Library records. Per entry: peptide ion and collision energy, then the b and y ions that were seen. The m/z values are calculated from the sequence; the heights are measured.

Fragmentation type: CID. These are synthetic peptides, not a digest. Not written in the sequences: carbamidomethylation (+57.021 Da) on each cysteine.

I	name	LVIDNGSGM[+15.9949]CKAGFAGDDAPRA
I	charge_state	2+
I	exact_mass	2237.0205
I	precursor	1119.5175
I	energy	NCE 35
mz         INTENSITY  assignment
================================
343.209    20         y3
414.246    67         y4
529.273    47         y5
701.321    20         y7
772.358    20         y8
842.364    13         y17^2
899.386    100        y18^2
919.427    13         y9
956.899    27         y19^2
976.448    53         y10
1013.441   20         y20^2
1047.485   53         y11
1063.455   13         b10
1074.994   33         b21^2
1175.580   13         y12
1262.587   13         b12
1335.611   13         y13
1709.762   33         b17
1824.789   40         b18

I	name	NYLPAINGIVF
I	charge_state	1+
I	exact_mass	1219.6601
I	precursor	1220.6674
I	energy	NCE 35
mz         INTENSITY  assignment
================================
391.198    3          b3
549.303    9          y5
559.287    3          b5
662.387    6          y6
672.372    16         b6
786.414    6          b7
830.477    100        y8
843.436    10         b8
943.561    30         y9
956.520    65         b9
1055.588   78         b10
1106.625   2          y10